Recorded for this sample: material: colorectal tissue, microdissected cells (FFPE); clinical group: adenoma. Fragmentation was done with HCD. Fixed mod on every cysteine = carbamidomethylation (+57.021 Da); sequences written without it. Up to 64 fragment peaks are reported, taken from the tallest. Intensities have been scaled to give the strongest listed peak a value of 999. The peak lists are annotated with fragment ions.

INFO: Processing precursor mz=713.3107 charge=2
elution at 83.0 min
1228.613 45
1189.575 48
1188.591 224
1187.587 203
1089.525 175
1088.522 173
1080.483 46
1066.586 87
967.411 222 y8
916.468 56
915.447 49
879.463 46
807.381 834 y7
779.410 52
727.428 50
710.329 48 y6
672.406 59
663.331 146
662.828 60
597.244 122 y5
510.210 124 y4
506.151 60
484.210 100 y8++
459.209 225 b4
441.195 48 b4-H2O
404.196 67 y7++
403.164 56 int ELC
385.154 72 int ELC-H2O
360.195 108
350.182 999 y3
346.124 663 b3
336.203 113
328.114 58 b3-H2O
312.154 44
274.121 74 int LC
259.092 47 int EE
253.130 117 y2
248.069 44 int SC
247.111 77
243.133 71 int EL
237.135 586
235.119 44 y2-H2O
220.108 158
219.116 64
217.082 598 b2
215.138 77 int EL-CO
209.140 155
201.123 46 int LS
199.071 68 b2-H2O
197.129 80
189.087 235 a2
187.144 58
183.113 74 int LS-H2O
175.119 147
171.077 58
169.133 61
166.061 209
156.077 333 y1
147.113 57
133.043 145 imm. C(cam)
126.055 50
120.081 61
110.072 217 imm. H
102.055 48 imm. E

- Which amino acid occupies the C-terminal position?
  Histidine, written H.

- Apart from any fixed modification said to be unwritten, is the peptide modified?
  No, nothing to report.

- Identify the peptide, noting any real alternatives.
  SEELCPLSCPPH
Match probability: 99%

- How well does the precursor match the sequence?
  By calculation the m/z is 713.3105, which means an error of +0.3 ppm.

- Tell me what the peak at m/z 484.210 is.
  The identity of the m/z 484.210 peak is y8++: the last 8 residues (CPLSCPPH), charge 2+.